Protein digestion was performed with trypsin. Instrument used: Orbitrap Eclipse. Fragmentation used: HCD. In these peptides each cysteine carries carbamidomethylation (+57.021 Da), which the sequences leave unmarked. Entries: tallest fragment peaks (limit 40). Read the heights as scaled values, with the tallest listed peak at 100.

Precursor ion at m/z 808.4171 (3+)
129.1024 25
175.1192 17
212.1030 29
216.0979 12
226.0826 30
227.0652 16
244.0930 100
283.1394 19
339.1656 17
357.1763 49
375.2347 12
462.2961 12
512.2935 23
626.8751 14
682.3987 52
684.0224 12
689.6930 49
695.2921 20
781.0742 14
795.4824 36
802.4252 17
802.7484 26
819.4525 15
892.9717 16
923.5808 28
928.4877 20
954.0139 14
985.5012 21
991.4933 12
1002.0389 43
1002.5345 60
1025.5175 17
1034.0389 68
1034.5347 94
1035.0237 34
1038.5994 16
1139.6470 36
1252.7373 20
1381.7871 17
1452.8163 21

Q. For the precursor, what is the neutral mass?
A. The neutral mass is 2422.229 Da, from (m/z − 1.00728) × 3.

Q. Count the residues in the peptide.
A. It contains 22 residues.

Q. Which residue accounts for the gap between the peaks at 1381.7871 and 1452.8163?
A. The match is alanine (A): gap 71.0292, residue mass 71.0371.

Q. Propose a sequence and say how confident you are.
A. {"QDLPNAM[Oxidation]NAAEITDKLGLHSLR": "very high"}

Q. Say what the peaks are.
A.
y1 175.1192
int. PN 212.1030
a2 216.0979
b2-H2O 226.0826
b2-NH3 227.0652
b2 244.0930
int. PNA 283.1394
b3-H2O 339.1656
b3 357.1763
y3 375.2347
y8(2+) 462.2961
y4 512.2935
y11(2+) 626.8751
y6 682.3987
y19(3+) 689.6930
y7 795.4824
precursor-NH3(3+) 802.7484
y15(2+) 819.4525
y16(2+) 892.9717
y8 923.5808
y17(2+) 928.4877
y18(2+) 985.5012
y19-CH4SO(2+) 1002.0389
y19-CH4SO(2+) iso1 1002.5345
y19-NH3(2+) 1025.5175
y19(2+) 1034.0389
y19(2+) iso1 1034.5347
y9 1038.5994
y10 1139.6470
y11 1252.7373
y12 1381.7871
y13 1452.8163